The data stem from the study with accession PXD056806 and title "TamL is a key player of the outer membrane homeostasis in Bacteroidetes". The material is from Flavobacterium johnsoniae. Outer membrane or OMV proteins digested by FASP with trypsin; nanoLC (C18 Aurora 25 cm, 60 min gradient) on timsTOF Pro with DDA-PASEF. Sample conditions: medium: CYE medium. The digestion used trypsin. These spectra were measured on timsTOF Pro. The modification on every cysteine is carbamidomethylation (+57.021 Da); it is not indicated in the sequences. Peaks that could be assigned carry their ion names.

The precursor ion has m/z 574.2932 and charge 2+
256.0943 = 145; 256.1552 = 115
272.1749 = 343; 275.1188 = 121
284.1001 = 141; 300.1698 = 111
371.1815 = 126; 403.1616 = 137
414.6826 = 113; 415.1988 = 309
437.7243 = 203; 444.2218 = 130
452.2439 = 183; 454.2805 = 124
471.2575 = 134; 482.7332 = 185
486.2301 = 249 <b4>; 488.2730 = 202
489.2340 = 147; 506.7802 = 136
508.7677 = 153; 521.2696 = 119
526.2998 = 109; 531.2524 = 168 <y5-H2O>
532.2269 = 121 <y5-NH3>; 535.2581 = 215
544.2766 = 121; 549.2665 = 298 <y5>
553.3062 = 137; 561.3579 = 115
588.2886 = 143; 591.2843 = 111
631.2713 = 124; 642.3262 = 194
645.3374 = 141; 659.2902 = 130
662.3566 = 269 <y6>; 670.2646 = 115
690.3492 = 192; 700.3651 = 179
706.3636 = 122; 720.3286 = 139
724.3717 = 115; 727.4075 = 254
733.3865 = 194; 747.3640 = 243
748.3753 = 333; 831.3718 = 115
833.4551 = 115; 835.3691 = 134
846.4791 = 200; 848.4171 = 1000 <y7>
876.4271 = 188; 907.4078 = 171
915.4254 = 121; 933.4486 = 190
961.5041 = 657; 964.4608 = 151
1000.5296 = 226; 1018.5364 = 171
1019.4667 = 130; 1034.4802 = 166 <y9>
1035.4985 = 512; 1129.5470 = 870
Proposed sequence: LADWLT(-h2o)GDFK
Confidence: 0.55
Lower-ranked matches: LADWLTGD(-h2o)FK (0.30); something else (0.15)